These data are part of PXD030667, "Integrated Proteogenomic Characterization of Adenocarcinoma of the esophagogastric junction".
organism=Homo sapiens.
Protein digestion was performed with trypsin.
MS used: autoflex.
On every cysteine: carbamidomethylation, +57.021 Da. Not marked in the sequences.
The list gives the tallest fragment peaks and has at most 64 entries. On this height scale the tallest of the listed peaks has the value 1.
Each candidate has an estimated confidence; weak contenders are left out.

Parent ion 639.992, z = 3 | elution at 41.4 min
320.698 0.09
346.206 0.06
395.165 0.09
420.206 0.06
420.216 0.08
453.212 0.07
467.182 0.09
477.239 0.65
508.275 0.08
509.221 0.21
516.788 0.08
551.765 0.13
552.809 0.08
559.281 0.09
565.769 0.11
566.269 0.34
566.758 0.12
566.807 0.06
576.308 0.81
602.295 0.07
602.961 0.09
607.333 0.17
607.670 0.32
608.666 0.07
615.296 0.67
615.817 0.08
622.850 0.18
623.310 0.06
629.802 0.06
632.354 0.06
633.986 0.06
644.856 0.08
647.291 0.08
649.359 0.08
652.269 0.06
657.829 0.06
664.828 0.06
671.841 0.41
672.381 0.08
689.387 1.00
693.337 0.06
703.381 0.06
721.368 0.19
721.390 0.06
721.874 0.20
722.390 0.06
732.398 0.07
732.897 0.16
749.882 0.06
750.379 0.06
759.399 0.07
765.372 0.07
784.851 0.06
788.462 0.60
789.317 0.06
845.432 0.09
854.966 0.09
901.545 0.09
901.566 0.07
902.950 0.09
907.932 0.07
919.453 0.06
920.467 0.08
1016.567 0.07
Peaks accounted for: 420.216 (y4); 477.239 (y5 +G); 576.308 (y6 +V); 689.387 (y7 +L); 788.462 (y8 +V); 901.545 (y9 +I); 1016.567 (y10 +D); 845.432 (y15++); 902.950 (y16++ +D); 602.295 (y16+++); 652.269 (b5); 509.221 (b8++ +IHD); 565.769 (b9++ +I); 615.296 (b10++ +V); 671.841 (b11++ +L); 721.368 (b12++ +V); 749.882 (b13++ +G); 559.281 (y6-NH3); 672.381 (y7-NH3); 732.398 (y14-H3PO4++); 919.453 (b8-H3PO4); 622.850 (b11-H3PO4++); 607.333 (precursor-H3PO4+++); 633.986 (precursor-H2O+++); 607.670 (precursor-H3PO4+++ isotope); 721.874 (b12++ isotope); 750.379 (b13++ isotope)
What it could be:
1. LDKS[Phospho]QIHDIVLVGGSTR (prob. 99%)
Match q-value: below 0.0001 | Source protein: Heat shock cognate 71 kDa protein (HSPA8, P11142) | Residues: 326-342 | Observed mass: 1916.954 Da | Stretches of unproven order: K3-Q5, I6-H7, G14-R17